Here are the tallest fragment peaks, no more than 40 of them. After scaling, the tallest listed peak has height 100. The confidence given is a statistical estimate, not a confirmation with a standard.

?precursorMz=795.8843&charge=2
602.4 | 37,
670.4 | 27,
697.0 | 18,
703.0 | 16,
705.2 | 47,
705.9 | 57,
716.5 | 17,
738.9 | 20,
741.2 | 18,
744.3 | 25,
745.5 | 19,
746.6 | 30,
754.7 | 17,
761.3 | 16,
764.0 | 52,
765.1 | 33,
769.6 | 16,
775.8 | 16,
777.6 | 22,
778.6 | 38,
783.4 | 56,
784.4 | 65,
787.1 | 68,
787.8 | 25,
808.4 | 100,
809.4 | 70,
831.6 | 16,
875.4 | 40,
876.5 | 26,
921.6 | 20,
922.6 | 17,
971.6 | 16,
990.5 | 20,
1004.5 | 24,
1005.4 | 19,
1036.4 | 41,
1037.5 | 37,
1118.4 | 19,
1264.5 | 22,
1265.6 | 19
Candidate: VVGAFLEN[+0.9840]GTPDENK, 0.85
Chemical formula: C69H107N17O26; Monoisotopic mass: 1589.7573 Da; Protein: monodehydroascorbate reductase (NADH) (KP509_33G027500, A0A8T2QPE0); Position in protein: 391-405
Interpreted peaks: 787.1 parent-H2O²⁺ | 875.4 y8 | 602.4 y5 | 746.6 y14²⁺ | 876.5 y8 isotope | 1004.5 y9 | 1264.5 y11 | 1005.4 y9 isotope | 1265.6 y11 isotope | 697.0 y13²⁺ | 716.5 b7 | 971.6 b10-H2O | 831.6 b8

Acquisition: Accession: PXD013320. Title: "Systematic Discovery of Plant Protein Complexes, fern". Source organism: Ceratopteris richardii. Conditions of this sample: run type: fraction series; material: frond extract; extract: native extract, size exclusion chromatography. Proteins were proteolysed with trypsin. Instrument used: Orbitrap Fusion. The fragment scans are low resolution (about ±0.5 m/z).